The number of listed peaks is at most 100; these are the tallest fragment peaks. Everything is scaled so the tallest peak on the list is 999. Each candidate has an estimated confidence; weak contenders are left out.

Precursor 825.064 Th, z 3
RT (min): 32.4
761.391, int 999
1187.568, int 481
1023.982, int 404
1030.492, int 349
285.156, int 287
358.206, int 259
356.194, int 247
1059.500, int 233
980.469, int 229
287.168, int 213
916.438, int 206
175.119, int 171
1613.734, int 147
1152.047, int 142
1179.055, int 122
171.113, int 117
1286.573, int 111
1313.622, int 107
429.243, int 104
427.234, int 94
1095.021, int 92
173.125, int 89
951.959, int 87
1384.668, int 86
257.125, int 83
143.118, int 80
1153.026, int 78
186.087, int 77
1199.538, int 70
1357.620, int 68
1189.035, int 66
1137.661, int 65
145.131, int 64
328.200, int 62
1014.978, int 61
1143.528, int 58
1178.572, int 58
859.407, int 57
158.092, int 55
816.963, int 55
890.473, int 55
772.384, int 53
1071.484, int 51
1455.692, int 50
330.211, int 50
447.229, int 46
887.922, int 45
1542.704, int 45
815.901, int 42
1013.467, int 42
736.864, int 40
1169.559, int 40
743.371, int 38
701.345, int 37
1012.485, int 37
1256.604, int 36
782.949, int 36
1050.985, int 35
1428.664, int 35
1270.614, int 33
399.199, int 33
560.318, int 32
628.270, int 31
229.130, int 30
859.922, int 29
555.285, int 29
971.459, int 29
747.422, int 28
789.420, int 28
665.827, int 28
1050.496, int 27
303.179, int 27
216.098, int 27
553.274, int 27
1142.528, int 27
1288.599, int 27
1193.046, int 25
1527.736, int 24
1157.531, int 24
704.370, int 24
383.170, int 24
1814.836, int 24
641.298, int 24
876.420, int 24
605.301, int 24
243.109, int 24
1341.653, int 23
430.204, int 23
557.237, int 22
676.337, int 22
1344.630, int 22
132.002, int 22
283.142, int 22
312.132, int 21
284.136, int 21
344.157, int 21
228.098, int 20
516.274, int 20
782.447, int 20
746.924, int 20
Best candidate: (+28.03)-AANAASGAGGSSAAAGSRPGDGGSLGSGAR
ID confidence: probable
Calculated monoisotopic mass: 2472.1702 Da; Measured neutral mass: 2472.170 Da; Residues whose order the peaks leave open: G16-R18, P19-G20, G23-S24, G26-S27, G28-A29
Interpreted peaks: a(2) at 143.118; y(1)-NH3 at 158.092; b(2) at 171.113; y(1) at 175.119; internal AN at 186.087; internal ASG at 216.098; y(2)-NH3 at 229.130; internal GAGG at 243.109; internal ANA at 257.125; b(3) at 285.156; y(3) at 303.179; a(4) at 328.200; internal NAAS at 344.157; b(4) at 356.194; b(5) at 427.234; y(5)-NH3 at 430.204; y(5) at 447.229; b(7)-H2O at 553.274; y(6) at 560.318; y(15)(2+) at 665.827; y(16)(2+) at 701.345; y(8) at 704.370; y(17)(2+) at 736.864; y(9) at 761.391; y(18)(2+) at 772.384; y(19)(2+) at 815.901; y(20)(2+) at 859.407; y(10) at 876.420; y(21)(2+) at 887.922; y(22)(2+) at 916.438; y(23)(2+) at 951.959; y(24)-H2O(2+) at 971.459; y(24)(2+) at 980.469; y(12)-H2O at 1012.485; y(12)-NH3 at 1013.467; y(25)-H2O(2+) at 1014.978; y(25)(2+) at 1023.982; y(12) at 1030.492; y(26)-H2O(2+) at 1050.496; y(26)-NH3(2+) at 1050.985; y(26)(2+) at 1059.500; y(27)(2+) at 1095.021; b(15) at 1143.528; y(28)(2+) at 1152.047; y(13)-NH3 at 1169.559; y(29)-NH3(2+) at 1179.055; y(29)(2+) at 1187.568; y(14)-NH3 at 1256.604; y(15)-NH3 at 1313.622; y(16)-NH3 at 1384.668; y(17)-NH3 at 1455.692; y(22)-NH3 at 1814.836

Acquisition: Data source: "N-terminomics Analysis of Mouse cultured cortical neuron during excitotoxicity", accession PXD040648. Sample species: Mus musculus. The study asks which neuronal proteins are proteolytically processed during glutamate-induced excitotoxicity, using N-terminomics (TAILS) on cultured mouse cortical neurons. Untreated neurons and neurons treated with 100 µM glutamate, with or without 20 µM calpeptin, for 30 or 240 min were differentially dimethyl-labelled and combined 1:1, in three biological replicates. These runs appear to be fractions of a calpeptin plus glutamate, 240 min, replicate 3 mix. Sample details: strain: C57BL/6; material: primary cortical neurons (embryonic, 7 days in vitro); medium: neurobasal medium with B27; extract: N-terminal peptide enrichment (TAILS); fraction: fraction 1. The proteins were cleaved with trypsin. MS instrument: LTQ Orbitrap | fragmentation: HCD.